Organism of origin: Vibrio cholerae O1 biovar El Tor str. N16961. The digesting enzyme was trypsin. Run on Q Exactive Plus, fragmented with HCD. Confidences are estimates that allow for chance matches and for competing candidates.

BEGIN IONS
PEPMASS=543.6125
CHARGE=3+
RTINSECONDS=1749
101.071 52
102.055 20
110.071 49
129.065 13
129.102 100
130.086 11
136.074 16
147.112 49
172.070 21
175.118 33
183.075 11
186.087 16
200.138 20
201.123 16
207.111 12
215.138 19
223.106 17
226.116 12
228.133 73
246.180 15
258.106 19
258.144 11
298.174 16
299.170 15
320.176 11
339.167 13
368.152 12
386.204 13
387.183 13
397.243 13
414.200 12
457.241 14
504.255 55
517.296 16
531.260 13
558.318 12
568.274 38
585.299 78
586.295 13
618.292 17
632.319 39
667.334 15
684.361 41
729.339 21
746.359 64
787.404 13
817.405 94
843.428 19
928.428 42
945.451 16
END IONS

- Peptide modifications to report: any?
  No, none.

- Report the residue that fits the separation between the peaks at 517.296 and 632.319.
  Gap: 115.023 | Match: aspartate (D) | Residue mass: 115.027

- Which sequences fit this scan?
  AKEQQVQANDLQEK [99%]

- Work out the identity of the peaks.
  101.071 -> immonium Q; 102.055 -> immonium E; 129.102 -> y1-H2O; 130.086 -> y1-NH3; 147.112 -> y1; 186.087 -> internal-AN; 200.138 -> b2; 228.133 -> internal-QV; 258.106 -> internal-EQ; 258.144 -> y2-H2O; 299.170 -> internal-VQA; 386.204 -> y3-H2O; 387.183 -> y3-NH3; 457.241 -> b4; 517.296 -> y4; 568.274 -> b5-NH3; 585.299 -> b5; 632.319 -> y5; 667.334 -> b6-NH3; 684.361 -> b6; 729.339 -> y6-NH3; 746.359 -> y6; 817.405 -> y7; 928.428 -> y8-NH3; 945.451 -> y8